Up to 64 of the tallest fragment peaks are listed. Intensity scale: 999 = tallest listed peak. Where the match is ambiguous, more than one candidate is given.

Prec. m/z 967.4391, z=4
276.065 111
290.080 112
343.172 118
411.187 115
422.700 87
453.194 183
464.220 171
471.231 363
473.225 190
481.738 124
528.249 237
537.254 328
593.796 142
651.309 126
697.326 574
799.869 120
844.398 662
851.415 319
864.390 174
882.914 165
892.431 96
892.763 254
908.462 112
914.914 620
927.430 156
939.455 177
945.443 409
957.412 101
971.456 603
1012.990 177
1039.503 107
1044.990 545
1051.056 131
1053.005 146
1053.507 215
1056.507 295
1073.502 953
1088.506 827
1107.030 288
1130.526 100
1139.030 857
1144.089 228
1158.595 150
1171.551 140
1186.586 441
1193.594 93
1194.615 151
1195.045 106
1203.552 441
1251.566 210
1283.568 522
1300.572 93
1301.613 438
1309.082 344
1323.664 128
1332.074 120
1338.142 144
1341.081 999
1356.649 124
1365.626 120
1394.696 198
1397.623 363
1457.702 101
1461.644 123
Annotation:
453.194 → y3 +M[+15.9949]MR
957.412 → y7
799.869 → y12^2
864.390 → y13^2 +E
914.914 → y14^2 +T
971.456 → y15^2 +L
1044.990 → y16^2 +F
1088.506 → y17^2 +S
1139.030 → y18^2 +T
1203.552 → y19^2 +E
1283.568 → y20^2 +C[+57.0215]
1341.081 → y21^2 +D
1397.623 → y22^2 +I
343.172 → b3 +ADR
471.231 → b4 +Q
697.326 → b6 +PE
844.398 → b7 +F
422.700 → b7^2
945.443 → b8 +T
473.225 → b8^2
1073.502 → b9 +Q
537.254 → b9^2
1186.586 → b10 +I
593.796 → b10^2
1301.613 → b11 +D
651.309 → b11^2
1461.644 → b12 +C[+57.0215]
882.914 → y14-CH4SO^2
939.455 → y15-CH4SO^2
1012.990 → y16-CH4SO^2
1056.507 → y17-CH4SO^2
1107.030 → y18-CH4SO^2
1130.526 → y18-NH3^2
1171.551 → y19-CH4SO^2
1195.045 → y19-NH3^2
1251.566 → y20-CH4SO^2
1309.082 → y21-CH4SO^2
1332.074 → y21-H2O^2
1365.626 → y22-CH4SO^2
927.430 → b8-H2O
464.220 → b8-H2O^2
528.249 → b9-H2O^2
1158.595 → a10
276.065 → internal DC[+57.0215]
290.080 → internal C[+57.0215]E
Top candidate: ADRQPEFTQIDC[+57.0215]ETSFLTEQEIRDLFEDM[+15.9949]MR [0.55] / ADRQPEFTQIDC[+57.0215]ETSFLTEQEIRDLFEDMM[+15.9949]R [0.40]
From protein: Aspartate--tRNA(Asp/Asn) ligase (aspS, Q0KEG8) | Position in protein: 227-257 | Organism: Cupriavidus necator | Neutral mass: 3865.727 Da

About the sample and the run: Taxonomy: Cupriavidus necator H16. Proteins were subjected to digestion with trypsin. Acquired on Q Exactive HF with HCD.